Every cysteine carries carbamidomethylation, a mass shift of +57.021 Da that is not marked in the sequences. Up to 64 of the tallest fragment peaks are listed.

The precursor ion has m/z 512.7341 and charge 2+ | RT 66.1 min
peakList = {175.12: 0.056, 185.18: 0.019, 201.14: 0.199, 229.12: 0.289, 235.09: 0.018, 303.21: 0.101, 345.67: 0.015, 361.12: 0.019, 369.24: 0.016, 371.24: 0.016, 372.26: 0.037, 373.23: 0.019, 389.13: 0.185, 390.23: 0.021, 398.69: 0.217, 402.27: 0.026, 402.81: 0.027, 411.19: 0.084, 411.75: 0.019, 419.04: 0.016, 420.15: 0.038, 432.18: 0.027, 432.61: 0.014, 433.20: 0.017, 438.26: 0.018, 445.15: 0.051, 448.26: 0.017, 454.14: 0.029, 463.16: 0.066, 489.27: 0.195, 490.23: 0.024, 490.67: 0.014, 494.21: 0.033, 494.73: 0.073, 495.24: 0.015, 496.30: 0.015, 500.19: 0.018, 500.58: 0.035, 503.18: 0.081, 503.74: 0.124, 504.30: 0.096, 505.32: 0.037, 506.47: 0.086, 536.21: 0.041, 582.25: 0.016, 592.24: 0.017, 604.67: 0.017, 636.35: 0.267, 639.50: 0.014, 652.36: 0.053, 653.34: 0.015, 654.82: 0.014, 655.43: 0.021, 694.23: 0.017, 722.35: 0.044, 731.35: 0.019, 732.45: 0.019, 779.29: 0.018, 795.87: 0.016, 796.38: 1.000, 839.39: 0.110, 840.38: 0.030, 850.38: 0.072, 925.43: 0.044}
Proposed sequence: VECFWQR
Confidence: almost certain
Mods: only the fixed ones
Molecular formula: C46H65N13O12S
Monoisotopic mass: 1023.4596 Da
Precursor mass error: -5.8 ppm
Matched intensity: 67%
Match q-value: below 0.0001
Source protein: Uncharacterized protein (AB1Y20_021040, A0AB34JIJ0)
Residues: 133-139
Species: Prymnesium parvum
Measured neutral mass: 1023.454 Da
Order not shown by the fragments: none
Explained peaks: 175.12 = y1 | 303.21 = y2 | 489.27 = y3 | 636.35 = y4 | 796.38 = y5 | 398.69 = y5++ | 925.43 = y6 | 463.16 = y6++ | 229.12 = b2 | 389.13 = b3 | 536.21 = b4 | 722.35 = b5 | 850.38 = b6 | 201.14 = a2 | 503.74 = precursor-H2O++ | 390.23 = b3 iso1 | 490.23 = y3 iso1

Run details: Taxonomy: Prymnesium parvum. Sample conditions: strain: 12B1; material: lyophilized cell pellet; extract: tryptic peptides (urea/SDS lysate). The protein sample was treated with trypsin for digestion. How were the spectra acquired? On Orbitrap Fusion, using CID. Low-resolution MS/MS; allow 0.5 m/z on fragment masses.